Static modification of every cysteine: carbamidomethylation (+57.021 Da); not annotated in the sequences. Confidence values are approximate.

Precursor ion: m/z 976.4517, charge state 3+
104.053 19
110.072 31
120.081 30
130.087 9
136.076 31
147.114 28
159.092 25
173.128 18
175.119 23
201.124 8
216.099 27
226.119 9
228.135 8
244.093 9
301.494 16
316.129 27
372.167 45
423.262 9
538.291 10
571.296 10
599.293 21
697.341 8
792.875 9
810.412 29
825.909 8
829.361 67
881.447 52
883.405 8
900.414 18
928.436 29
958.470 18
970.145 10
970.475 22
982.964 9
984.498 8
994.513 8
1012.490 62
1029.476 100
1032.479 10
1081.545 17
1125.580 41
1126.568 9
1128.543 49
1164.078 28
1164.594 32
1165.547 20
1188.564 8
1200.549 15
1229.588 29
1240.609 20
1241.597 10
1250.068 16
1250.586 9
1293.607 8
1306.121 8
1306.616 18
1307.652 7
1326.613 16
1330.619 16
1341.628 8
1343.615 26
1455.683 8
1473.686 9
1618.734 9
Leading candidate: YAHPIDIAMIDTNENTVTVCMDYIK
How sure: 90%
Modified residues: only the fixed ones
Monoisotopic mass: 2926.3551 Da
Stretches of unproven order: Y1-H3, P4-D6, C20-M21, Y23-I24
Labelled peaks: 147.114 = y1; 423.262 = y3; 538.291 = y4; 829.361 = y6; 928.436 = y7; 1029.476 = y8; 1128.543 = y9; 1229.588 = y10; 1343.615 = y11; 372.167 = b3; 697.341 = b6; 810.412 = b7; 881.447 = b8; 1012.490 = b9; 1125.580 = b10; 1240.609 = b11; 1341.628 = b12; 1455.683 = b13; 792.875 = b14(2+); 900.414 = b16(2+); 130.087 = y1-NH3; 1326.613 = y11-NH3; 984.498 = a9; 970.475 = p-H2O(3+); 173.128 = int(TV-CO); 201.124 = int(TV); 216.099 = int(TN); 244.093 = int(NE); 104.053 = Imm-M; 110.072 = Imm-H; 136.076 = Imm-Y

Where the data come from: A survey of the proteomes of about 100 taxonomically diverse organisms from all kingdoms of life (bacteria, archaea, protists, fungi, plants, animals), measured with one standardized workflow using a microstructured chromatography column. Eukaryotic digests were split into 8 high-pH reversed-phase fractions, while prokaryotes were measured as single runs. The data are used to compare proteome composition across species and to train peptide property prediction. Recorded for this sample: organism: Gallus gallus; fraction: high-pH fraction 7. Digestion was done with trypsin. Spectra were acquired by HCD fragmentation; the instrument was Q Exactive.